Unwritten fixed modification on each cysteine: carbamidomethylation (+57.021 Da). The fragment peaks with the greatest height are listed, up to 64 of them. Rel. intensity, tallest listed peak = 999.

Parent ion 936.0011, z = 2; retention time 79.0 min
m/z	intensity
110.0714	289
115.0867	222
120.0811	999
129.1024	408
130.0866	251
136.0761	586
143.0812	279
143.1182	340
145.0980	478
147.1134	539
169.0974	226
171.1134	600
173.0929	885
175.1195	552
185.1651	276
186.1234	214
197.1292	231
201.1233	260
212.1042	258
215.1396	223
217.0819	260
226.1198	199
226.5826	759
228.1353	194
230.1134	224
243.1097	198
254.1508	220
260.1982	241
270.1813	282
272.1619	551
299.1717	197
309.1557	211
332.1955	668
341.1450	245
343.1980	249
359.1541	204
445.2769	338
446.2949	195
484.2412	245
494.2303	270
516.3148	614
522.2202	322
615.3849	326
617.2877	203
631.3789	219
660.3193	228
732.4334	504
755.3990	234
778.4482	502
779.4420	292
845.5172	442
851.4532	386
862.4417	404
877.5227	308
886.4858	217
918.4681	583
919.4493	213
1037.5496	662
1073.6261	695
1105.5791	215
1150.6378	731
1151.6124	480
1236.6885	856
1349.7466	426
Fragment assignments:
m/z 147.1134: y1 +K
m/z 260.1982: y2 +I
m/z 446.2949: y4 +SV
m/z 631.3789: y6 +NA
m/z 732.4334: y7 +T
m/z 845.5172: y8 +L
m/z 1073.6261: y10 +DI
m/z 1236.6885: y11 +Y
m/z 1349.7466: y12 +L
m/z 143.0812: b2 +AA
m/z 230.1134: b3 +S
m/z 359.1541: b4 +E
m/z 522.2202: b5 +Y
m/z 129.1024: y1-18
m/z 130.0866: y1-17
m/z 212.1042: b3-18
m/z 341.1450: b4-18
m/z 617.2877: b6-18
m/z 115.0867: a2
m/z 136.0761: Imm-Y
Potential peptides:
1. AASEYLYDILTNASVIK | 99%
Mods: none
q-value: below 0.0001
Neutral mass: 1869.988 Da
Order not fixed by the main ion series: D8-I9, N12-A13, S14-V15
Probably co-isolated: TAVATDTILNQQGQNVICVYVAIGQK/3 at m/z 935.49, with b2 173.0929, b3 272.1619, y3 332.1955, b4 343.1980, y4 445.2769, y5 516.3148, y6 615.3849, b7 660.3193, y7 778.4482, b9 886.4858, y9 1037.5496, y10 1150.6378

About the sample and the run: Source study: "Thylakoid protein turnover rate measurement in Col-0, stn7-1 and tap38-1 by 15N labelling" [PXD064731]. This one is from Arabidopsis thaliana. Recorded for this sample: strain: Col-0; genotype: wild type; treatment: 15N metabolic labelling. Digestion: trypsin. Fragment spectra were generated by HCD and measured on Orbitrap Exploris 240.